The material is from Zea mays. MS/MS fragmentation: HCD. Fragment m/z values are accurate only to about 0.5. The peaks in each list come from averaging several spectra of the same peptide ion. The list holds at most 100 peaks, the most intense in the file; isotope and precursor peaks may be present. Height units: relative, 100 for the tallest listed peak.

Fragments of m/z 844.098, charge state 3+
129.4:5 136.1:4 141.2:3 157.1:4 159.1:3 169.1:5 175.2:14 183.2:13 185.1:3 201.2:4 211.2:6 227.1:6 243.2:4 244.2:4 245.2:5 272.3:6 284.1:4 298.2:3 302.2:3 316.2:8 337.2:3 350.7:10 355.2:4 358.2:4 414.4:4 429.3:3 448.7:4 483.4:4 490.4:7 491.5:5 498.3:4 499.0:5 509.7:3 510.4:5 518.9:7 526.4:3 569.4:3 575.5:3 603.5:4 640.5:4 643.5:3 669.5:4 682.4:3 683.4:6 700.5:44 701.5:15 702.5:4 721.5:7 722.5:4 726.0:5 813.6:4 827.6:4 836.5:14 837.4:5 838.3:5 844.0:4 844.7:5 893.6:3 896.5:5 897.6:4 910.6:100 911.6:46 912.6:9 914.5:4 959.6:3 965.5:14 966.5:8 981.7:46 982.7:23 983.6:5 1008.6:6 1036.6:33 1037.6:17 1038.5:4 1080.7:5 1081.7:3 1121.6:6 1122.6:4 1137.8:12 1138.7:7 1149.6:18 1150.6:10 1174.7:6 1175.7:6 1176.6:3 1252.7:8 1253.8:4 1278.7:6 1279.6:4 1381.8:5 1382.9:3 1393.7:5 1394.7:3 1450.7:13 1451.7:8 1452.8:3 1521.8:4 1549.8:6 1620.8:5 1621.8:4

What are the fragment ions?
m/z 175.2: y1 +R
m/z 490.4: y4 +SLD
m/z 603.5: y5 +L
m/z 700.5: y6 +P
m/z 350.7: y6 2+
m/z 813.6: y7 +I
m/z 910.6: y8 +P
m/z 981.7: y9 +A
m/z 1080.7: y10 +V
m/z 1137.8: y11 +G
m/z 569.4: y11 2+
m/z 1252.7: y12 +D
m/z 1381.8: y13 +E
m/z 244.2: b2 +SR
m/z 721.5: b6
m/z 836.5: b7 +D
m/z 965.5: b8 +E
m/z 1036.6: b9 +A
m/z 1149.6: b10 +I
m/z 1278.7: b11 +E
m/z 1393.7: b12 +D
m/z 1450.7: b13 +G
m/z 726.0: b13 2+
m/z 1549.8: b14 +V
m/z 1620.8: b15 +A
m/z 272.3: y2-H2O
m/z 893.6: y8-NH3
m/z 1008.6: a9
m/z 136.1: immonium Y
m/z 701.5: y6 isotope
m/z 722.5: b6 isotope
m/z 837.4: b7 isotope
m/z 911.6: y8 isotope
m/z 966.5: b8 isotope
m/z 982.7: y9 isotope
m/z 1037.6: b9 isotope
m/z 1081.7: y10 isotope
m/z 1138.7: y11 isotope
m/z 1150.6: b10 isotope
m/z 1253.8: y12 isotope
m/z 1279.6: b11 isotope
m/z 1382.9: y13 isotope
m/z 1394.7: b12 isotope
m/z 1451.7: b13 isotope
m/z 1621.8: b15 isotope

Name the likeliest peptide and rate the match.
#1 SRYNSIDEAIEDGVAPIPLSLDR | very strong, 99%

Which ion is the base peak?
You are looking at y8 at m/z 910.6, which corresponds to the last 8 residues (PIPLSLDR), charge 1+.

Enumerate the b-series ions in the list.
b2, b6, b7, b8, b9, b10, b11, b12, b13, b14 and b15.

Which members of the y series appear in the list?
y1, y4, y5, y6, y7, y8, y9, y10, y11, y12 and y13.

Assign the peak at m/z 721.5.
The ion b6 gives the peak at m/z 721.5; it corresponds to the first 6 residues (SRYNSI), charge 1+.